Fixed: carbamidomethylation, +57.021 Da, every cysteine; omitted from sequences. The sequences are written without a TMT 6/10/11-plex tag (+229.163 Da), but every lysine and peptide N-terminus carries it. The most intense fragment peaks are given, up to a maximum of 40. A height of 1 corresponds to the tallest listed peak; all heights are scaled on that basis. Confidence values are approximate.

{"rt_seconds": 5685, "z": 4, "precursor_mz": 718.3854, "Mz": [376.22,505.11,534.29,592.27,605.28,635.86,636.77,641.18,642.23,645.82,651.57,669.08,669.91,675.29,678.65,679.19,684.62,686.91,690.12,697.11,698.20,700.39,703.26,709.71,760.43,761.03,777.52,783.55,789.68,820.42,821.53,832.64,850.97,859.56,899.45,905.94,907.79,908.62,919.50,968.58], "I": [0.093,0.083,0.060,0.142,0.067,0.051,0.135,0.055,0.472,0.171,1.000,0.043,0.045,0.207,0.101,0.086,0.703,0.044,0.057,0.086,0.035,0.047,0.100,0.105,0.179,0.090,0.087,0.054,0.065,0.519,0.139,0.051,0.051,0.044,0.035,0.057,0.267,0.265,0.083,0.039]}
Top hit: NLERPLQAELCFNHVVESEK
Certainty: 99%
Competing matches: -
PTMs: only the fixed ones; Elemental formula: C120[13C]8H206N32[15N]2O38S; Theoretical neutral mass: 2869.5162 Da; Cleavages seen: 7 of 19; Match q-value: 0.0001; Species: Mus musculus; Residues whose order the peaks leave open: N1-C11, V16-E17, S18-E19
Fragment matches:
376.22	y1+
592.27	y3+
820.42	y5+
919.50	y6+
777.52	b11++
850.97	b12++
907.79	b13++
651.57	b14+++
684.62	b15+++
760.43	b17+++
703.26	y4-H2O+
821.53	y5+ isotope

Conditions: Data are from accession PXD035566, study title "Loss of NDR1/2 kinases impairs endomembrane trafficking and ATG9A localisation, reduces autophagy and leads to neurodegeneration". The sample was prepared from Mus musculus. Sample details: strain: C57BL/6J background; material: hippocampus; time: postnatal day 20; extract: total proteome (phospho-enrichment flow-through), high-pH reversed-phase fraction; tmt mix: 5 control and 5 Ndr1/2 double knockout hippocampi; fraction: high-pH fraction 4. The digest was prepared with trypsin. Tandem mass spectra were obtained on Orbitrap Eclipse by means of CID fragmentation. Fragment m/z values are accurate only to about 0.5.